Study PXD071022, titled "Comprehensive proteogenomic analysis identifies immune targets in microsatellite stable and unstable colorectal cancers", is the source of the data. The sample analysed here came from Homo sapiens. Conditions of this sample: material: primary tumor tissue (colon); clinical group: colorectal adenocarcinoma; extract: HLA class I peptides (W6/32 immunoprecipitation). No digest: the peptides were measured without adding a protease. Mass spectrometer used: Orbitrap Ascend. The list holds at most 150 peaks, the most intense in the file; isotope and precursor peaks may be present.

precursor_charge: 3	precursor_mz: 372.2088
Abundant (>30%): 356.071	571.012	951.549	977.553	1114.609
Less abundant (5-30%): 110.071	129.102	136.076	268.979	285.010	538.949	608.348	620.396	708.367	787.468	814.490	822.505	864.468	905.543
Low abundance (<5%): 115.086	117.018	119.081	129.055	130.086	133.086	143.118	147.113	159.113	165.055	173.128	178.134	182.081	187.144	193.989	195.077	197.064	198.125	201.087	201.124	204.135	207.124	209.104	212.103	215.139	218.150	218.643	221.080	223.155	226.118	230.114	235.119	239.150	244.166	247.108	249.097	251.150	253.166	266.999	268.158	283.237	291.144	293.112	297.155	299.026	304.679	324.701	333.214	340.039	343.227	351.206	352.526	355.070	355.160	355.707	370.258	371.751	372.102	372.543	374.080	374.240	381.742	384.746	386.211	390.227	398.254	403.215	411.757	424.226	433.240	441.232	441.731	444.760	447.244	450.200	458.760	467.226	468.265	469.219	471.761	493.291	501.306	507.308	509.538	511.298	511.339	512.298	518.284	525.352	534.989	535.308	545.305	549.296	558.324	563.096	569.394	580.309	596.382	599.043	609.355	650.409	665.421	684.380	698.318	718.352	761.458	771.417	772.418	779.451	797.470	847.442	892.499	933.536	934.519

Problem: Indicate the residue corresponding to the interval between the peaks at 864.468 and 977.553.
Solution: That is a gap of 113.085, so it matches leucine or isoleucine (L/I) (residue mass 113.084).

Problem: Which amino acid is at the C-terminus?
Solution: Y, tyrosine.

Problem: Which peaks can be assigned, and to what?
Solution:
182.081 y1
467.226 y3
580.309 y4
708.367 y6
864.468 y7
977.553 y8
251.150 b2
535.308 b5
268.158 b5^2+
324.701 b6^2+
933.536 b8
293.112 y2-18
450.200 y3-17
847.442 y7-17
424.226 y7-17^2+
390.227 b3-17
447.244 b4-17
518.284 b5-17
787.468 b7-17
458.760 b8-17^2+
223.155 a2
905.543 a8
1114.609 precursor
110.071 immonium H
136.076 immonium Y

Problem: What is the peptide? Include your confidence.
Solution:
1) HIRGAIREY | confident

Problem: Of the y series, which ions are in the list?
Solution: y1, y3, y4, y6, y7 and y8.

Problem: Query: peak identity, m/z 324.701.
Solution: At m/z 324.701: b6^2+, corresponding to the first 6 residues (HIRGAI), charge 2+.

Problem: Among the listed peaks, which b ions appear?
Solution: b2, b5, b6 and b8.